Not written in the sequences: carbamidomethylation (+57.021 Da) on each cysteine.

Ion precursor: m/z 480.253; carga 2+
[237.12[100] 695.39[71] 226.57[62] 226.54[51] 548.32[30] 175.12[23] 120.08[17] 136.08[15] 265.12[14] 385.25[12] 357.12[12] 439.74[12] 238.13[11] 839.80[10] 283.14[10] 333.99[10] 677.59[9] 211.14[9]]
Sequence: TYFYPIR
Match confidence: confident, 99%
Molecular formula: C48H66N10O11
Matched intensity: 59%
Source protein: Iron(III) transport system substrate-binding protein (SAMN02745226_01381, A0A1M7SZ91)
Location: 282-288
Protein's organism: Fervidobacterium gondwanense
Measured neutral mass: 958.491 Da
Peak annotations:
[237.12[100](a2) 695.39[71](y5) 226.57[62](?) 226.54[51](?) 548.32[30](y4) 175.12[23](y1) 120.08[17](immonium F) 136.08[15](immonium Y) 265.12[14](b2) 385.25[12](y3) 357.12[12](?) 439.74[12](?) 238.13[11](?) 839.80[10](?) 283.14[10](?) 333.99[10](?) 677.59[9](?) 211.14[9](?)]

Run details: Sample organism: Fervidobacterium gondwanense DSM 13020. Protein digestion was performed with trypsin. The instrument was Orbitrap Exploris 480.